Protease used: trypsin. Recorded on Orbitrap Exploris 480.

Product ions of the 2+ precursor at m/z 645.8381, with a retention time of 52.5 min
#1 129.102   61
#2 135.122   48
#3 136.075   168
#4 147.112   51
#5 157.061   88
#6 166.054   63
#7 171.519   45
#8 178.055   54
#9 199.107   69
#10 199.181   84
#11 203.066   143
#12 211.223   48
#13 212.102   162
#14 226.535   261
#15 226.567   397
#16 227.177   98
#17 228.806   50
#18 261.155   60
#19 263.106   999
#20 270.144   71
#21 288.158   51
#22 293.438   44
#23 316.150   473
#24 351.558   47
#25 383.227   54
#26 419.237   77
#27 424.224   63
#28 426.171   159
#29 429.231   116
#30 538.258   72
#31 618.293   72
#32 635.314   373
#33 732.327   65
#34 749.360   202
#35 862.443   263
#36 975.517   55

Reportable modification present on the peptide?
None to report.

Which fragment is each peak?
y1 +K (147.112); y2 +N (261.155); y3 +Y (424.224); y4 +N (538.258); y5 +P (635.314); y6 +N (749.360); y7 +L (862.443); y8 +L (975.517); b2 +SD (203.066); b3 +L (316.150); b4 +L (429.231); y1-H2O (129.102); y5-NH3 (618.293); y6-NH3 (732.327); a3 (288.158); LL-CO internal (199.181); NP internal (212.102); LL internal (227.177); Y immonium (136.075)

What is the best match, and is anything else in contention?
1) SDLLLNPNYNK (prob. 99%)